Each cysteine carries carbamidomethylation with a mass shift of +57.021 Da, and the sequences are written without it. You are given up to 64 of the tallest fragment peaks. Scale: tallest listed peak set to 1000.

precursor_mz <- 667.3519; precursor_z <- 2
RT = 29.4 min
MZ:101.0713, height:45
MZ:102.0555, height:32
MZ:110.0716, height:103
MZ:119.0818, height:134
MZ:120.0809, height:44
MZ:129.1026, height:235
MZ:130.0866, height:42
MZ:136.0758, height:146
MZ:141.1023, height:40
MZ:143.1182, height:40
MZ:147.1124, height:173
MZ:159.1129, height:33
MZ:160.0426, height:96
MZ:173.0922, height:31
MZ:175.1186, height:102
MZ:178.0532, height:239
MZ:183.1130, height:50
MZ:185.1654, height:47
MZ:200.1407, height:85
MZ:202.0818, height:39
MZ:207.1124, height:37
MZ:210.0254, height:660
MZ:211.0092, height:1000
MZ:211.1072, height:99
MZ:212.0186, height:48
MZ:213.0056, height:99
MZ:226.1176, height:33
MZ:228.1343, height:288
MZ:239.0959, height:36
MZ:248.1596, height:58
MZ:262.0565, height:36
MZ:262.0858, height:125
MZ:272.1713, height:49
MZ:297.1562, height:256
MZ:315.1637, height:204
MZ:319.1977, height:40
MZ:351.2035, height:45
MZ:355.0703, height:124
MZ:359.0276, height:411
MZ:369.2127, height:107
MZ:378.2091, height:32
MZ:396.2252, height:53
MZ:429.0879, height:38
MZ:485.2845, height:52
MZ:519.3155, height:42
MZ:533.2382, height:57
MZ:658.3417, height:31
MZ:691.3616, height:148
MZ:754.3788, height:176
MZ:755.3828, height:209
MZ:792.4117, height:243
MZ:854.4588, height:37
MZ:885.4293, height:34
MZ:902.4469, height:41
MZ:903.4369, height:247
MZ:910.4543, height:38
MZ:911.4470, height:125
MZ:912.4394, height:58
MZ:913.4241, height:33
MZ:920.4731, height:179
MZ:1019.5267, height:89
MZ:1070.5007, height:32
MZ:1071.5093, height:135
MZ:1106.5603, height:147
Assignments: 147.1124: y1+; 248.1596: y2+; 319.1977: y3+; 519.3155: y5+; 691.3616: y7+; 792.4117: y8+; 920.4731: y9+; 1019.5267: y10+; 1106.5603: y11+; 228.1343: b2+; 315.1637: b3+; 129.1026: y1-H2O+; 130.0866: y1-NH3+; 902.4469: y9-H2O+; 903.4369: y9-NH3+; 211.1072: b2-NH3+; 297.1562: b3-H2O+; 396.2252: b4-H2O+; 200.1407: a2+; 658.3417: p-H2O++; 101.0713: immonium Q
Rank 1: LNSVQTGDSLATK (prob. 0.99)
Modifications: none | Elemental formula: C55H96N16O22 | Precursor error: +0.6 ppm | Bonds covered: 9 of 12 | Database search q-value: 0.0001 | Measured neutral mass: 1332.689 Da | Stretches of unproven order: L1-N2, G7-D8, S9-L10

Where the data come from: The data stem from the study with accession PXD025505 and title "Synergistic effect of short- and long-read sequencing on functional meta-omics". The study compares short-read, long-read and hybrid metagenomic assemblies for gene and protein prediction. For one human fecal sample from a healthy volunteer, metatranscriptomic and metaproteomic data were used to check the metagenome-based protein predictions. The single metaproteomic run is searched against the predicted protein databases. For digestion, trypsin was used. The peptides were measured on Q Exactive HF.